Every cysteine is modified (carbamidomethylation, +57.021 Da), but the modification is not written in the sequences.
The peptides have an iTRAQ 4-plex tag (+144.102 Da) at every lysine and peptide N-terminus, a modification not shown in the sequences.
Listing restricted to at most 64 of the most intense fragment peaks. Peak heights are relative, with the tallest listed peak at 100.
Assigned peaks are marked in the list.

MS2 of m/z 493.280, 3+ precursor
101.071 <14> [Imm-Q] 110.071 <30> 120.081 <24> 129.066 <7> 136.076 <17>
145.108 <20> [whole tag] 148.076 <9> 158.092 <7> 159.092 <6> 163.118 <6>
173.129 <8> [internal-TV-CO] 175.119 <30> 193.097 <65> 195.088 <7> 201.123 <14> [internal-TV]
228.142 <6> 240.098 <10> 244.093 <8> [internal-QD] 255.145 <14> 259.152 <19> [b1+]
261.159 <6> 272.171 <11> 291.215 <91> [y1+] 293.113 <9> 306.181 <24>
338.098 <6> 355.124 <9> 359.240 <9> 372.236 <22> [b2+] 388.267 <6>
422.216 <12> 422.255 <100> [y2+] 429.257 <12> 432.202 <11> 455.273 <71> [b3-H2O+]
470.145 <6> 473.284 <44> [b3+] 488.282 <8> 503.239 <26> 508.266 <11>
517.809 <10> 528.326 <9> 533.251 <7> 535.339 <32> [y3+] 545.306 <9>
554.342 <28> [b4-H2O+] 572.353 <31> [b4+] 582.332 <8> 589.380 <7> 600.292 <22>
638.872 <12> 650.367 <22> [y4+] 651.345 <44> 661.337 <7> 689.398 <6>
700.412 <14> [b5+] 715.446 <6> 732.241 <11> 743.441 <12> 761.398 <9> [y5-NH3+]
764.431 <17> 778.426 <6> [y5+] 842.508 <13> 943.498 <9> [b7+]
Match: NLTVQQDIMK (confidence 0.99)
Modifications: only the fixed ones; Neutral mass: 1476.818 Da

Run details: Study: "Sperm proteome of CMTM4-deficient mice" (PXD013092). The biological source of the sample is Mus musculus. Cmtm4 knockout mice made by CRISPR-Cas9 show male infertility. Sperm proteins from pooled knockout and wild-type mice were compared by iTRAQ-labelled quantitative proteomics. Recorded for this sample: material: sperm; itraq mix: Cmtm4 knockout and wild type. The digest was prepared with trypsin. Spectrometer: Q Exactive.